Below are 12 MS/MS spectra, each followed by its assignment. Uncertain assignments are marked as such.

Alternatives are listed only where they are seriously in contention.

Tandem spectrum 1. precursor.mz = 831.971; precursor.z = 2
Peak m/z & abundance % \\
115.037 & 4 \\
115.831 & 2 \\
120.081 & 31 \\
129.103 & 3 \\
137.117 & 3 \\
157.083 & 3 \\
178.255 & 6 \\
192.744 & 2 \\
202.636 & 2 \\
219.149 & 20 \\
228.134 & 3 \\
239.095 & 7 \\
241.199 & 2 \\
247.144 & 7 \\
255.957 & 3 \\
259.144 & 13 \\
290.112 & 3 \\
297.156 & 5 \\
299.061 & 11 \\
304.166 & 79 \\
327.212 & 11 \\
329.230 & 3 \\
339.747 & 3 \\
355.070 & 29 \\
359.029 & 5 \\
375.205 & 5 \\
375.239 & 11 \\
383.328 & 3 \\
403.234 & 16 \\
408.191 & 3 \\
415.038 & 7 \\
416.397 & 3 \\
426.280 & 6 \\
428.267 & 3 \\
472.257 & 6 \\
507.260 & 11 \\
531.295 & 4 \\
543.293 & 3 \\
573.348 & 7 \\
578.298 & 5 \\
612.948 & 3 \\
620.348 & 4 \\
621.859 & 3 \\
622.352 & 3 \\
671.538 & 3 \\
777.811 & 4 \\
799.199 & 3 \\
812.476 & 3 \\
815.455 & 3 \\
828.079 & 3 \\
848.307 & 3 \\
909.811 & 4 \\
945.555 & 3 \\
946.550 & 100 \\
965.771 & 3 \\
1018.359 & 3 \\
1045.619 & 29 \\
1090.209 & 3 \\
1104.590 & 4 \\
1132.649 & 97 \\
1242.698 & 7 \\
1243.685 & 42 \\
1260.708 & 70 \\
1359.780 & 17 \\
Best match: GVFVQSVLPYFVATK[+8.0142]
Match confidence: very strong, 99%
Chemical formula: C75[13C]6H123N15[15N]2O20
Backbone bonds with an ion: 8 of 14
Fragment matches:
imm. F: 120.081
a2: 129.103
y1-H2O: 137.117
internal VF-CO: 219.149
internal VQ: 228.134
internal VF: 247.144
b3: 304.166
y3: 327.212
internal FVQ: 375.205
a4: 375.239
b4: 403.234
internal PYF: 408.191
y4: 426.280
internal PYFV: 507.260
b5: 531.295
y5: 573.348
internal PYFVA: 578.298
y11-H2O^2+: 621.859
y11-H2O^2+ 13C: 622.352
y7-H2O: 815.455
y8: 946.550
y9: 1045.619
y10: 1132.649
y11-H2O: 1242.698
y11-NH3: 1243.685
y11: 1260.708
y12: 1359.780

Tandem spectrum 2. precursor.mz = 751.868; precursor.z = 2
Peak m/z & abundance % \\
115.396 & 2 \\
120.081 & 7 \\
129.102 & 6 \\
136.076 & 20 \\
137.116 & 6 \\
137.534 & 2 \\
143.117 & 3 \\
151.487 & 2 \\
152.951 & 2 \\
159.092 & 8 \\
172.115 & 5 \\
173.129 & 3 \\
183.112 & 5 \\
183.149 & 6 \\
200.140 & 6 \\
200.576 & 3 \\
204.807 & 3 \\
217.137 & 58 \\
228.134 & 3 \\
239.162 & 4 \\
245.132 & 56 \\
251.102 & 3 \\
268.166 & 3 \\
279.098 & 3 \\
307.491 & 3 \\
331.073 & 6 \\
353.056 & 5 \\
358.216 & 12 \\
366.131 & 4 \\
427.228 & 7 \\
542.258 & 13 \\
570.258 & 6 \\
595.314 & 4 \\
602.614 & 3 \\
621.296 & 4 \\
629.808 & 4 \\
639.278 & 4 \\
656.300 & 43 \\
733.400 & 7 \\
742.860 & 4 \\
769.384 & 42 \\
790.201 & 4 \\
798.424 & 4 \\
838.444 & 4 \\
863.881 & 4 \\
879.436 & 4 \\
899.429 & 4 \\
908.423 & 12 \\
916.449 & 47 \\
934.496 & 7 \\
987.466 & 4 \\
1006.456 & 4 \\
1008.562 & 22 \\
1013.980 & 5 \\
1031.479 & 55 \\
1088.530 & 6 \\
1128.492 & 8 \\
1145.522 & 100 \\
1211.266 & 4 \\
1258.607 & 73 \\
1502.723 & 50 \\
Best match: MLLNDFLNDQNR[+10.0083]
Match confidence: very strong, 99%
Chemical formula: C57[13C]6H101N15[15N]4O21S
Backbone bonds with an ion: 8 of 11
Fragment matches:
imm. F: 120.081
internal LN-CO: 200.140
a2: 217.137
internal LN: 228.134
b2: 245.132
b3: 358.216
y3: 427.228
y4: 542.258
b5-NH3: 570.258
y10-NH3^2+: 621.296
y10^2+: 629.808
y5-NH3: 639.278
y5: 656.300
prec-H2O^2+: 742.860
y6: 769.384
y7-NH3: 899.429
y7: 916.449
y8: 1031.479
y9-NH3: 1128.492
y9: 1145.522
y10: 1258.607
prec: 1502.723

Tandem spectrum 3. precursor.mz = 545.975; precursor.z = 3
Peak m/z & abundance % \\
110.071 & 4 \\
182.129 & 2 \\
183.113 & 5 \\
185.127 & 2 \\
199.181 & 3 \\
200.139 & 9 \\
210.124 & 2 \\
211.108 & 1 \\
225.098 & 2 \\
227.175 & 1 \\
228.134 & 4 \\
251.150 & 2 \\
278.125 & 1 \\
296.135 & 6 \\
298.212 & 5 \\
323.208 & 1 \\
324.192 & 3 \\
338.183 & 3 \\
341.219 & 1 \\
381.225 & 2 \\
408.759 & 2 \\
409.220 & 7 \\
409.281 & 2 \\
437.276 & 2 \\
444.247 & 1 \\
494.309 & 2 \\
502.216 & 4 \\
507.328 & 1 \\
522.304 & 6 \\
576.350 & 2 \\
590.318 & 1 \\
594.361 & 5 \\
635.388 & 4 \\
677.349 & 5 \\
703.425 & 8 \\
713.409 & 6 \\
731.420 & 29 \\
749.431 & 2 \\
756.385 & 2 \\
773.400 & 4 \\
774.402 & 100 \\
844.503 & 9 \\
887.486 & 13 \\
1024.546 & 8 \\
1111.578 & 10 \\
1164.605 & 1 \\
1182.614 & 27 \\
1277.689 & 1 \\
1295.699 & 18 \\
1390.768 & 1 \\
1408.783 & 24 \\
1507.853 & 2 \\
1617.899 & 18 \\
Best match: QVLIASHLPSYELR[+10.0083]
Match confidence: very strong, 99%
Chemical formula: C68[13C]6H120N16[15N]4O21
Backbone bonds with an ion: 12 of 13
Fragment matches:
imm. H: 110.071
y1: 185.127
internal LI-CO: 199.181
a2: 200.139
b2-H2O: 210.124
b2-NH3: 211.108
internal SH: 225.098
internal LI: 227.175
b2: 228.134
internal HL: 251.150
internal ASH-H2O: 278.125
internal ASH: 296.135
y2: 298.212
b3-H2O: 323.208
b3-NH3: 324.192
internal SHL: 338.183
b3: 341.219
internal IASH: 409.220
b4-NH3: 437.276
y7^2+: 444.247
b5-H2O: 507.328
y4: 590.318
b6-H2O: 594.361
y5: 677.349
b7-H2O: 731.420
b7: 749.431
y6-H2O: 756.385
y6: 774.402
b8-H2O: 844.503
y7: 887.486
y8: 1024.546
y9: 1111.578
y10-H2O: 1164.605
y10: 1182.614
y11-H2O: 1277.689
y11: 1295.699
y12-H2O: 1390.768
y12: 1408.783
y13: 1507.853

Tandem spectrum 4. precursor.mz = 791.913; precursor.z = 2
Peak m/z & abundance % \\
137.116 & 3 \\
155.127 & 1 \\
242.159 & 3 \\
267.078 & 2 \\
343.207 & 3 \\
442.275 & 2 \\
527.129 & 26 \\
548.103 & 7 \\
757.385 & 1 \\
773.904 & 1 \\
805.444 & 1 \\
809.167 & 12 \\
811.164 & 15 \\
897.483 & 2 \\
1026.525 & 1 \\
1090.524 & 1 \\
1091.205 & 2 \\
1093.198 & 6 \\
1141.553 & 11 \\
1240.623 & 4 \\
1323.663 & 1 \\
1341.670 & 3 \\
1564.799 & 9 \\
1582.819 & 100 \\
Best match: R[+10.0083]IGIFGQDEDVTSK[+8.0142]
Match confidence: strong, 90%
Chemical formula: C55[13C]12H109N13[15N]6O24
Backbone bonds with an ion: 6 of 13
Fragment matches:
y1-H2O: 137.116
y1: 155.127
y2: 242.159
y3: 343.207
y4: 442.275
b8: 897.483
b9: 1026.525
b10: 1141.553
b11: 1240.623
b12-H2O: 1323.663
b12: 1341.670
prec: 1582.819

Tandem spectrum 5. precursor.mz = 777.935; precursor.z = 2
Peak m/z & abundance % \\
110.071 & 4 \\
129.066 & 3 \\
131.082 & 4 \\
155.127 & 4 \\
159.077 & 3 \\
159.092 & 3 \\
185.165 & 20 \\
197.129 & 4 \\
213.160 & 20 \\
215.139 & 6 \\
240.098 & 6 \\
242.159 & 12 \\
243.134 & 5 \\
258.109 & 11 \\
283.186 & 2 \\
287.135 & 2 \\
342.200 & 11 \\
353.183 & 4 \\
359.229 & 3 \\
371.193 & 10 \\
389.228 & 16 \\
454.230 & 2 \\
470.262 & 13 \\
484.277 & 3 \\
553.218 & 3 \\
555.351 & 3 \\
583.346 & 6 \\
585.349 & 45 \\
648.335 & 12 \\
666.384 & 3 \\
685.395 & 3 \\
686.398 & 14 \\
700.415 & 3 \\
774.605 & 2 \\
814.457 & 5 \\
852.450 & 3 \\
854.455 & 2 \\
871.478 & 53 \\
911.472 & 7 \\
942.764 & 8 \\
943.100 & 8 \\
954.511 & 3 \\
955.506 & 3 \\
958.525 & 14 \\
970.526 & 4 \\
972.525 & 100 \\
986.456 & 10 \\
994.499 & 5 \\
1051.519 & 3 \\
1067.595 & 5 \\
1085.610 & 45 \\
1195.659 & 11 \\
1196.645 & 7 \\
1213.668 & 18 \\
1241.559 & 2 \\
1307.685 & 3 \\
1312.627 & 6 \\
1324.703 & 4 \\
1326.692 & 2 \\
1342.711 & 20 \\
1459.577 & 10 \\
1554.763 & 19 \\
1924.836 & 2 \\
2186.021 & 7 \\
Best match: VLEQLTGQTPVFSK[+8.0142]
Match confidence: very strong, 99%
Chemical formula: C64[13C]6H115N15[15N]2O22
Backbone bonds with an ion: 11 of 13
Fragment matches:
internal TG-CO: 131.082
y1: 155.127
internal TG: 159.077
a2: 185.165
internal PV: 197.129
b2: 213.160
internal LT: 215.139
internal EQ-H2O: 240.098
y2: 242.159
internal LE: 243.134
internal EQ: 258.109
internal TGQ: 287.135
b3: 342.200
internal LEQ-H2O: 353.183
internal LEQ: 371.193
y3: 389.228
b4: 470.262
internal LEQL: 484.277
a5: 555.351
b5: 583.346
y5: 585.349
b6-H2O: 666.384
y6: 686.398
y7: 814.457
b8-NH3: 852.450
y8-NH3: 854.455
y8: 871.478
y9-H2O: 954.511
y9-NH3: 955.506
b9: 970.526
y9: 972.525
y10: 1085.610
y11-H2O: 1195.659
y11-NH3: 1196.645
y11: 1213.668
y12-H2O: 1324.703
y12: 1342.711

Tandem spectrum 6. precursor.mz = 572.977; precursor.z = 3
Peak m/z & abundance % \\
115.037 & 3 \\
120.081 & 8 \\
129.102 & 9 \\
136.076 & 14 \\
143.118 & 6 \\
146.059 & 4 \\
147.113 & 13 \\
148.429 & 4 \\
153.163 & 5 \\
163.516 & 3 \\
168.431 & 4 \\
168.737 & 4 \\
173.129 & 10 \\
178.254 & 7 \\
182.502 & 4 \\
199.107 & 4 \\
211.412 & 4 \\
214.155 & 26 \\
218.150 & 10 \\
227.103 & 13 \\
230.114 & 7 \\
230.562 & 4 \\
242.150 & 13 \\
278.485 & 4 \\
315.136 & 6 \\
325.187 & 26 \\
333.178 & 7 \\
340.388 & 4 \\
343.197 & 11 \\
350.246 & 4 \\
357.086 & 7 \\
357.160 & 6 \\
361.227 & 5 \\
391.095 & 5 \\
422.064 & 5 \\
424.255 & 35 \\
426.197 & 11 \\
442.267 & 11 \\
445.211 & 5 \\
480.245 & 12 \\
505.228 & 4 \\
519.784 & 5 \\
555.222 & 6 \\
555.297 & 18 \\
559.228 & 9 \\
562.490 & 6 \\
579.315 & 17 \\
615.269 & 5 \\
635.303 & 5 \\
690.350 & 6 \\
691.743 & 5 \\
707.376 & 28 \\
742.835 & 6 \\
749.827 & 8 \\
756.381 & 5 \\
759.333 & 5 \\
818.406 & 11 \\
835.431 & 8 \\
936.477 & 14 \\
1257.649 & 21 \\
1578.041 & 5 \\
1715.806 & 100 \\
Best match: AGQGHVGNIFQR[+10.0083]LSGR[+10.0083]
Match confidence: weak, 60%
Fragment matches:
imm. F: 120.081
y2: 242.150
y4-H2O: 424.255
y4: 442.267
b11^2+: 555.297
b12-H2O: 1257.649

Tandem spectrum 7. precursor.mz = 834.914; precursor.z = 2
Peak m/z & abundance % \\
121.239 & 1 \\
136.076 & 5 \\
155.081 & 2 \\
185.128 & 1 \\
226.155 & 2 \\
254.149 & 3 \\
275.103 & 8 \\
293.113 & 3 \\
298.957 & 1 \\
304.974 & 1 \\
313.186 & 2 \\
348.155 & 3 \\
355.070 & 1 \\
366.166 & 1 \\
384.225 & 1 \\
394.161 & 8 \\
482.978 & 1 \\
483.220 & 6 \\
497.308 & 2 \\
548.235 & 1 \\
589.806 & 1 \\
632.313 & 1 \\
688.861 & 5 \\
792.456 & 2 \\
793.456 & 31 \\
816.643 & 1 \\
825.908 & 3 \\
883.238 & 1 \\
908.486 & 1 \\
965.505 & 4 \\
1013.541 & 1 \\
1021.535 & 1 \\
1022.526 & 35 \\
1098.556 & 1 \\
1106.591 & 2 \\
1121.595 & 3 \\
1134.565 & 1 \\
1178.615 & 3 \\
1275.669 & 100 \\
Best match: unknown

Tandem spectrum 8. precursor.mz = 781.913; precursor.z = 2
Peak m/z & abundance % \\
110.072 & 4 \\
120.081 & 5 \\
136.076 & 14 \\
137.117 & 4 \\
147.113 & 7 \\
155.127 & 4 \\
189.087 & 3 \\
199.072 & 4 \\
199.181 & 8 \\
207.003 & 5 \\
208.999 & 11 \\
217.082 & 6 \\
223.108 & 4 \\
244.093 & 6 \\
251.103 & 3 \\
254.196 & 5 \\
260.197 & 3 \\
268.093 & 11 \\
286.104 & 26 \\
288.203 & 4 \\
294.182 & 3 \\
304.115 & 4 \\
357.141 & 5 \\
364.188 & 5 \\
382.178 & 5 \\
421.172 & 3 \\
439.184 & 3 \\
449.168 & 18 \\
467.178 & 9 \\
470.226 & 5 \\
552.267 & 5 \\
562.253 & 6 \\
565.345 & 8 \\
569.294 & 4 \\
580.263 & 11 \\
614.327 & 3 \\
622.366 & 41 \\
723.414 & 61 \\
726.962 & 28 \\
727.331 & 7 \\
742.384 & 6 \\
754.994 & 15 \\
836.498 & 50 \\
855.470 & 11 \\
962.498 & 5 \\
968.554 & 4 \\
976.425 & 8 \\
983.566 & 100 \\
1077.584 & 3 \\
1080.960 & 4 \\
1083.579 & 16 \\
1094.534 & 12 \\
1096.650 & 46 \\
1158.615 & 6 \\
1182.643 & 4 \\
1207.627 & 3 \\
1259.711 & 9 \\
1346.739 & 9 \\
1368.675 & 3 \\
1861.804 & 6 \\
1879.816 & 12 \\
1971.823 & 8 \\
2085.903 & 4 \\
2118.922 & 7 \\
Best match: DTSYLFITGPDVVK[+8.0142]
Match confidence: very strong, 99%
Chemical formula: C66[13C]6H111N13[15N]2O23
Backbone bonds with an ion: 10 of 13
Fragment matches:
imm. F: 120.081
imm. Y: 136.076
y1-H2O: 137.117
y1: 155.127
a2: 189.087
b2-H2O: 199.072
b2: 217.082
internal SY-CO: 223.108
internal SY: 251.103
y2: 254.196
b3-H2O: 286.104
b3: 304.115
internal SYL: 364.188
a4: 439.184
b4-H2O: 449.168
b4: 467.178
a5: 552.267
b5-H2O: 562.253
y5: 565.345
b5: 580.263
y6: 622.366
y7: 723.414
b6: 727.331
y8: 836.498
y9: 983.566
y10: 1096.650
y11: 1259.711
y12: 1346.739

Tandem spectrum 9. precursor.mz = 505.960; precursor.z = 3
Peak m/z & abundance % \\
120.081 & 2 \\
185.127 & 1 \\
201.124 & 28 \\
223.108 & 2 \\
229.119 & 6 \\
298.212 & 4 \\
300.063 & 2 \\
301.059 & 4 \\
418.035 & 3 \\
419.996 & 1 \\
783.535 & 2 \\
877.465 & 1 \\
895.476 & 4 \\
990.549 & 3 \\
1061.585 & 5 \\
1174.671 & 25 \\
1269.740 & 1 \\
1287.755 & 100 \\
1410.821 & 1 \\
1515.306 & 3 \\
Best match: DILLR[+10.0083]PELEELR[+10.0083]
Match confidence: very strong, 99%
Chemical formula: C54[13C]12H114N10[15N]8O21
Backbone bonds with an ion: 6 of 11
Fragment matches:
y1: 185.127
a2: 201.124
b2: 229.119
y2: 298.212
y7-H2O: 877.465
y7: 895.476
y8: 1061.585
y9: 1174.671
y10-H2O: 1269.740
y10: 1287.755

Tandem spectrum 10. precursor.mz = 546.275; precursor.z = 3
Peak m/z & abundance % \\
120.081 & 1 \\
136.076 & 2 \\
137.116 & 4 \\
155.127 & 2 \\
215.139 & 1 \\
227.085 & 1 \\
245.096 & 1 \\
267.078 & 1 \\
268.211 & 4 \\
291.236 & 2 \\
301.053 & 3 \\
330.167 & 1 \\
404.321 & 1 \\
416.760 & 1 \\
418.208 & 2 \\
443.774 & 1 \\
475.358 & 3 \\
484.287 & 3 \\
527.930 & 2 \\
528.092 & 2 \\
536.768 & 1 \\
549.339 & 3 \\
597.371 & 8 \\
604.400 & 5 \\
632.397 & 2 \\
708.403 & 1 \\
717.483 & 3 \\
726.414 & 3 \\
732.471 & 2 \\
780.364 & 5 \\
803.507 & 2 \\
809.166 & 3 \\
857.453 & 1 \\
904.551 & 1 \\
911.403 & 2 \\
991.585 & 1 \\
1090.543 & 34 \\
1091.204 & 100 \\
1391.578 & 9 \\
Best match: AQLHDTNMELTDLK[+8.0142]
Match confidence: strong, 90%
Chemical formula: C62[13C]6H113N17[15N]2O25S
Backbone bonds with an ion: 6 of 13
Fragment matches:
y1-H2O: 137.116
y1: 155.127
y2: 268.211
y4: 484.287
y5: 597.371
y6-H2O: 708.403
y6: 726.414
b7: 780.364
y7: 857.453
b8: 911.403

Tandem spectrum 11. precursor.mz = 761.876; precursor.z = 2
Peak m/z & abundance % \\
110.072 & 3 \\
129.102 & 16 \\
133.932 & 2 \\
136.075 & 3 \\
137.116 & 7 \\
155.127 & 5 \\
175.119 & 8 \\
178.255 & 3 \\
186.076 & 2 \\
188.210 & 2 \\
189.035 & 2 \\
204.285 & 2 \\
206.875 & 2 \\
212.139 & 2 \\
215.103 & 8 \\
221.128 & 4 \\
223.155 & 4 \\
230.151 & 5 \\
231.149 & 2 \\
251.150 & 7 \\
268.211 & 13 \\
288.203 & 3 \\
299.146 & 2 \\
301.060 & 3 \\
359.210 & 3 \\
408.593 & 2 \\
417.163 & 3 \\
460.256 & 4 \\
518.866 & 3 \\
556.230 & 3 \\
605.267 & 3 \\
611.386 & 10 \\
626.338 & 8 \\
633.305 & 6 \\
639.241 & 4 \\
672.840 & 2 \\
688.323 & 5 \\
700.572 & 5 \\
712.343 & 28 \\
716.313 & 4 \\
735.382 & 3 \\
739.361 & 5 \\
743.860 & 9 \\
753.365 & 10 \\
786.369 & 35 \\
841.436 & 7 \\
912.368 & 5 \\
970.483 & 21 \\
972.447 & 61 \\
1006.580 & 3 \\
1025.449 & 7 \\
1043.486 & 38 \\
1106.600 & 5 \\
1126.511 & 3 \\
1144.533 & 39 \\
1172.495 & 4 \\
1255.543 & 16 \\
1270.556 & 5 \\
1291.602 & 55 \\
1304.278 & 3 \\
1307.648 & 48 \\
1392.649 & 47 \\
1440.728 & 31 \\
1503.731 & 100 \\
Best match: VDSDK[+8.0142]EDDITELK[+8.0142]
Match confidence: very strong, 99%
Chemical formula: C50[13C]12H103N11[15N]4O28
Backbone bonds with an ion: 9 of 12
Fragment matches:
y1-H2O: 137.116
y1: 155.127
b2: 215.103
y2: 268.211
b4: 417.163
y5: 611.386
y12^2+: 712.343
prec-NH3^2+: 753.365
y7: 841.436
b8: 912.368
y8: 970.483
b9: 1025.449
y9: 1106.600
b11: 1255.543

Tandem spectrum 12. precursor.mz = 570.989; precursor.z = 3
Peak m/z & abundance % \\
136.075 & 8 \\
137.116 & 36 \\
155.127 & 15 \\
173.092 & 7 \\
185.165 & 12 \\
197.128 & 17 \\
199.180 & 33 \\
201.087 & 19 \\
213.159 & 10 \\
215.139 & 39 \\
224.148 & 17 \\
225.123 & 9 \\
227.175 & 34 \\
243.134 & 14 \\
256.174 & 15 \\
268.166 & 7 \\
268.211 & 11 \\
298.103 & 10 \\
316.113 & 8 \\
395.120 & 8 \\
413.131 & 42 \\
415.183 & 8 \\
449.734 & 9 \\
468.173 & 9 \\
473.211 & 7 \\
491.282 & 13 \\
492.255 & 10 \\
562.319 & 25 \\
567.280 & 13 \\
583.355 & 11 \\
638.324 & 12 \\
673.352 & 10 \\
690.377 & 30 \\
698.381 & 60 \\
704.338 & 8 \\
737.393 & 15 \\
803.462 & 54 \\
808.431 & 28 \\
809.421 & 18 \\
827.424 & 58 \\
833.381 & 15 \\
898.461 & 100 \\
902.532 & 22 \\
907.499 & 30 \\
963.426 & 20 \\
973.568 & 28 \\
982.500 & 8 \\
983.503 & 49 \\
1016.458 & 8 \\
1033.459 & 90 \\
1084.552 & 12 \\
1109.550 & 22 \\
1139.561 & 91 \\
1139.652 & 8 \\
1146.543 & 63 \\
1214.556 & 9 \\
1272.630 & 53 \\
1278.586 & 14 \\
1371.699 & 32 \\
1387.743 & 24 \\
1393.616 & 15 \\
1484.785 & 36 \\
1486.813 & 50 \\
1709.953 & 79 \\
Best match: LLIVSTTPYSEK[+8.0142]DTK[+8.0142]
Match confidence: very strong, 99%
Chemical formula: C64[13C]12H127N13[15N]4O26
Backbone bonds with an ion: 7 of 14
Fragment matches:
imm. Y: 136.075
y1-H2O: 137.116
y1: 155.127
a2: 199.180
b2: 227.175
y2: 256.174
y8^2+: 492.255
y8: 983.503
y9: 1084.552
y11: 1272.630
y12: 1371.699
y13: 1484.785

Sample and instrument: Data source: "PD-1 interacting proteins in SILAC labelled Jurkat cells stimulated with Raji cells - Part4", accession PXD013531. Sampled organism(s): Homo sapiens. Sample conditions: strain: Jurkat T cells with heavy-labelled Raji B cells; material: PD-1-OST affinity-purified complexes from cell lysate; extract: Strep-Tactin affinity purification. The proteins underwent trypsin digestion. The instrument in this experiment was Orbitrap Fusion Lumos. Fragment m/z values are singly charged equivalents where a charge could be assigned, and as recorded otherwise.